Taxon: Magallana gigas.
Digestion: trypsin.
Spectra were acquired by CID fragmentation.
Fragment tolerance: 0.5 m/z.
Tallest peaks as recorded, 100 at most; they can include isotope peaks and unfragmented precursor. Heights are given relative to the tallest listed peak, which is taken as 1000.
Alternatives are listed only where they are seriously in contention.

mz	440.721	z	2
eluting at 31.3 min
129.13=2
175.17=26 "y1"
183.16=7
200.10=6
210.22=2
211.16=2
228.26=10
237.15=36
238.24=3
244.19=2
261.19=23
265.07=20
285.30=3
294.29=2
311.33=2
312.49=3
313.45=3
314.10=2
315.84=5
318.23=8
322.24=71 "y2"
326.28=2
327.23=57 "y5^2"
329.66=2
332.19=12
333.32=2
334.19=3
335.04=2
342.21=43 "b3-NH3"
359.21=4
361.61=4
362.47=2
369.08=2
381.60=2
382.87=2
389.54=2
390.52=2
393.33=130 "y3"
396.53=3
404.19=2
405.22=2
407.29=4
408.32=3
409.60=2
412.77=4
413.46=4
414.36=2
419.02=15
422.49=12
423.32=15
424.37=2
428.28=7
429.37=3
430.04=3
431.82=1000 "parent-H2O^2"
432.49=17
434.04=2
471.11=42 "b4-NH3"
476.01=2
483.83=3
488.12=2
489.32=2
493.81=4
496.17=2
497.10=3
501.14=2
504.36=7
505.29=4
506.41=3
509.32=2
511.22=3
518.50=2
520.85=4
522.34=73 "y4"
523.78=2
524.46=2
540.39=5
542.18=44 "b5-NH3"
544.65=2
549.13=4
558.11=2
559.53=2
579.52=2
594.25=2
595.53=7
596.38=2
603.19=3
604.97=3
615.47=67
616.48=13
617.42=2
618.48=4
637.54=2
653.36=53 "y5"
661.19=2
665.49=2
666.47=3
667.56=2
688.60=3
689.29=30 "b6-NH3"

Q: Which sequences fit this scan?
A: QVMEAFR
Confidence: confident
Not ruled out: n/a

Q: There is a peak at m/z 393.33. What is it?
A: The annotation at m/z 393.33 is y3, which stands for the last 3 residues (AFR), charge 1+.

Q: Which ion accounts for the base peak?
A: The peak at m/z 431.82 belongs to parent-H2O^2, i.e. the whole peptide after loss of water.

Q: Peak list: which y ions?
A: y1, y2, y3, y4 and y5.

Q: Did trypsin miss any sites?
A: No site was missed.